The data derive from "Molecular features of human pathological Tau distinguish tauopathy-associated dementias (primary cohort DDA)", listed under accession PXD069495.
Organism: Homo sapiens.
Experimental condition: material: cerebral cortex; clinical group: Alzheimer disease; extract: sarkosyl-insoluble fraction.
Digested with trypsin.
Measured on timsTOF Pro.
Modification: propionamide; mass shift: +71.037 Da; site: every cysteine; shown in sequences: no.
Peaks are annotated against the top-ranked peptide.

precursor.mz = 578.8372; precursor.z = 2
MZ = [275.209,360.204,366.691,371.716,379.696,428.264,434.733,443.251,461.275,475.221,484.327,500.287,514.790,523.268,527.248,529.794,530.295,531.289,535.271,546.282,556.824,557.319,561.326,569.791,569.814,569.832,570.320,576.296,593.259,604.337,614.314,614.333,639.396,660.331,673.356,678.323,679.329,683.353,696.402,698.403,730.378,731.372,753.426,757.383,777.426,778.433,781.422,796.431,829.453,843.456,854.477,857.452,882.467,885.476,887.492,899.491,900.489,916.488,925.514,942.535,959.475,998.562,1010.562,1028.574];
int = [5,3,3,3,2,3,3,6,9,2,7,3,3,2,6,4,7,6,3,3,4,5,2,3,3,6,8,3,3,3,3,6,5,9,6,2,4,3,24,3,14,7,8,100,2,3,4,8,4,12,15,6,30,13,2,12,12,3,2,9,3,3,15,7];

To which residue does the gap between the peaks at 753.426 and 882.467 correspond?
Gap 129.041: glutamate (E), residue mass 129.043.

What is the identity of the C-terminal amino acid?
Residue: lysine (K).

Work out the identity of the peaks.
882.467 [b8], 696.402 [b6], 1010.562 [b9], 854.477 [a8], 942.535 [y8], 461.275 [y4], 753.426 [b7], 570.320 [precursor-NH3²⁺], 484.327 [b4], 569.832 [precursor-H2O²⁺], 527.248 [int(PDGEK)], 673.356 [y6], 275.209 [y2], 829.453 [y7], 576.296 [y5], 925.514 [y8-NH3]

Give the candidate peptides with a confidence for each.
TLIRPDGEKK 0.99

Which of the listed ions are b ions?
b4, b6, b7, b8 and b9.

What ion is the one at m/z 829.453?
The signal at m/z 829.453 is annotated y7: the last 7 residues (RPDGEKK), charge 1+.

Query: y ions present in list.
y2, y4, y5, y6, y7 and y8.